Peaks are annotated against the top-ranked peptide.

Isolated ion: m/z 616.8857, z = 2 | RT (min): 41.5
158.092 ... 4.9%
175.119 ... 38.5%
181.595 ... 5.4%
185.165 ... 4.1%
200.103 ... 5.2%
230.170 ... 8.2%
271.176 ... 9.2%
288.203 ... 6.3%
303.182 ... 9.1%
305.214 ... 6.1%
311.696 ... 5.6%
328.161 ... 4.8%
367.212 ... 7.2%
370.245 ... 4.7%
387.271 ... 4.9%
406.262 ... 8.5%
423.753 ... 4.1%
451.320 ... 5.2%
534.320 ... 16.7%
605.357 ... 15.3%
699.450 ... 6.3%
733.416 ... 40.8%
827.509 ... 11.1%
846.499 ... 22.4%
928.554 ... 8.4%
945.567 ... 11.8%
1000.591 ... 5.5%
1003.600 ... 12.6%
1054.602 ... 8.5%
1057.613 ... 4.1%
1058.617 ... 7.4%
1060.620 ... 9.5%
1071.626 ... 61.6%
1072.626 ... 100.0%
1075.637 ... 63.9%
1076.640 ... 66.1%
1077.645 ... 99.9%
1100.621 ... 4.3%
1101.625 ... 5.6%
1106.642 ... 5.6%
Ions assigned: 175.119: y1 +R, 288.203: y2 +L, 387.271: y3 +V, 699.450: y6 +AQI, 827.509: y7 +Q, 406.262: b1 +(tmtpro)-T, 534.320: b2 +Q, 605.357: b3 +A, 733.416: b4 +Q, 846.499: b5 +I, 945.567: b6 +V, 158.092: y1-17, 271.176: y2-17, 370.245: y3-17, 328.161: int. QAQ, 305.214: cleaved tag
Candidate sequences:
1. (tmtpro)-TQAQIVLR (99%)
PTMs: a TMTpro tag on the N-terminus; Precursor mass error: -0.4 ppm; Bond coverage: 7 of 7; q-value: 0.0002; Protein: Aldo-keto reductase family 1 member D1 (Akr1d1, Q8VCX1); Residues whose order the peaks leave open: none

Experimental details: The sample is from Mus musculus. Experimental condition: material: liver; mixed channels: liver from 8 mouse strains (129S1/SvImJ, A/J, C57BL/6J, CAST/EiJ, NOD/ShiLtJ, NZO/HlLtJ, PWK/PhJ, WSB/EiJ). Peptides were produced with trypsin as the protease. MS2 spectra: HCD, acquired on Orbitrap Eclipse.